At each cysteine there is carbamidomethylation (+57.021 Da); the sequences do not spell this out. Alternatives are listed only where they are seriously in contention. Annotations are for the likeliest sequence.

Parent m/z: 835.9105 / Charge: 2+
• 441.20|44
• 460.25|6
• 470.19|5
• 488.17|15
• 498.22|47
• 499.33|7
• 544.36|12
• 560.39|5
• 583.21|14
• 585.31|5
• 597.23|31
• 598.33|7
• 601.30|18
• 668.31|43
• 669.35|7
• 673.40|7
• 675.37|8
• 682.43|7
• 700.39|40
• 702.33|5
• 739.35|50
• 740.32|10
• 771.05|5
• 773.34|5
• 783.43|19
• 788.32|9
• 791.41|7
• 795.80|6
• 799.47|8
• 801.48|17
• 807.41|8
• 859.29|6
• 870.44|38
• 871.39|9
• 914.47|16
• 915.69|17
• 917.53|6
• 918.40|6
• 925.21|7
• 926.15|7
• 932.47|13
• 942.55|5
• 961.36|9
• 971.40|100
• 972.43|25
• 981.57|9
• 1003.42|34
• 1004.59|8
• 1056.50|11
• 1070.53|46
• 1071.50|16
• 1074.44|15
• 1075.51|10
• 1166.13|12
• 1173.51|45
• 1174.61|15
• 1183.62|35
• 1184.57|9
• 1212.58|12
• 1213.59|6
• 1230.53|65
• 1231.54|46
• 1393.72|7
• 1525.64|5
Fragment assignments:
441.20	y3
460.25	a5
470.19	b5-H2O
488.17	b5
498.22	y4
499.33	y4 13C
583.21	b6-H2O
597.23	y5
598.33	y5 13C
601.30	b6
668.31	y6
669.35	y6 13C
682.43	b7-H2O
700.39	b7
739.35	y7
740.32	y7 13C
773.34	a8
783.43	b8-H2O
801.48	b8
870.44	y8
871.39	y8 13C
914.47	b9-H2O
932.47	b9
971.40	y9
972.43	y9 13C
1003.42	b10
1004.59	b10 13C
1056.50	b11-H2O
1070.53	y10
1071.50	y10 13C
1074.44	b11
1075.51	b11 13C
1173.51	b12
1174.61	b12 13C
1183.62	y11
1184.57	y11 13C
1212.58	b13-H2O
1230.53	b13
1231.54	b13 13C
1393.72	b14
Rank 1: DASDVLVTMAAVGYMK
Match confidence: confident
Modifications: none | Error: +0.5 ppm | Bonds covered: 10 of 15 | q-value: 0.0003 | Protein: Glycosomal membrane protein (TCDM_14211, V5BEE7) | Organism: Trypanosoma cruzi | Precursor neutral mass: 1669.806 Da

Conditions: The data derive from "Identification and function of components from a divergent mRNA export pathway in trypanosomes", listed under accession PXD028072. Species sampled: Trypanosoma cruzi Dm28c. Sample conditions: strain: Dm28c; treatment: pull-down bait TcSub2. The digesting enzyme was trypsin. The mass spectrometer used for acquisition was LTQ Orbitrap XL ETD. Fragment m/z values are accurate only to about 0.5.